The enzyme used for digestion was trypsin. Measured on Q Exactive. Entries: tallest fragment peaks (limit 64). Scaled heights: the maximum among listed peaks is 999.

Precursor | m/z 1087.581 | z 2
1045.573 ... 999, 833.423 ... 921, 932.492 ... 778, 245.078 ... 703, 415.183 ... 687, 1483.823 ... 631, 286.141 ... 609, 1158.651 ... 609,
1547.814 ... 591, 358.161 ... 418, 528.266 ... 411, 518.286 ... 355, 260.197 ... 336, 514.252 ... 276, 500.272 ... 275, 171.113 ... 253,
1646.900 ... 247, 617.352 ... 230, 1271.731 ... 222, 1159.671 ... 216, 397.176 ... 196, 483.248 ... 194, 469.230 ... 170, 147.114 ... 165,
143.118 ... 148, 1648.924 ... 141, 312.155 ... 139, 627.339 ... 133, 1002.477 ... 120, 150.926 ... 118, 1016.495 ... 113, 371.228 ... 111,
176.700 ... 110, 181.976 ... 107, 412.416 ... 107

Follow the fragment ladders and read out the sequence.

With a charge of 2+, the precursor at m/z 1087.581 amounts to 2173.147 Da as a neutral molecule.

Series: y; read from: C-terminus; start: water plus a proton (19.018):
y1 147.114: +128.096 = K
y2 260.197: +113.083 = L/I
y4 518.286: +258.089 = tentatively E + E
y5 617.352: +99.066 = V
y7 833.423: +216.071 = tentatively D + T, or E + S, order unknown
y8 932.492: +99.069 = V
y9 1045.573: +113.081 = L/I
y10 1158.651: +113.078 = L/I
y11 1271.731: +113.080 = L/I
y13 1547.814: +276.083 = tentatively E + M(+15.99), order unknown
y14 1646.900: +99.086 = V
The whole peptide (MH+) lies 527.25 above the last y ion, matching residues left unassigned

b series, reading in from the N-terminus, initial value a proton (1.007):
b2 171.113: +170.106 = tentatively A + V, or G + L/I, order unknown
b3 286.141: +115.028 = D
b4 415.183: +129.042 = E
b5 528.266: +113.083 = L/I
b6 627.339: +99.073 = V
b? 1016.495: +389.156 = residues left unassigned

Together the steps give (170.106 Da)DELV(276.083 Da)LLLV(216.071 Da)V(258.089 Da)LK, with each open stretch written as its mass. Read L as L or I.

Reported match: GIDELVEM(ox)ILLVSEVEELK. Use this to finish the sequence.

The gap of 170.106 is GI, calculated 170.106.
The gap of 276.083 is EM(ox), calculated 276.078.
The gap of 216.071 is SE, calculated 216.075.
The gap of 258.089 is EE, calculated 258.085.
The peptide's calculated mass is 2173.144 Da.

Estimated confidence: 99%
Assigned peaks:
  1045.573 y9
  833.423 y7
  932.492 y8
  245.078 internal-DE
  415.183 b4
  1483.823 y13-CH4SO
  286.141 b3
  1158.651 y10
  1547.814 y13
  358.161 internal-IDE
  528.266 b5
  518.286 y4
  260.197 y2
  500.272 y4-H2O
  171.113 b2
  1646.900 y14
  617.352 y5
  1271.731 y11
  397.176 b4-H2O
  147.114 y1
  143.118 a2
  627.339 b6
  1016.495 b9
  371.228 y3-H2O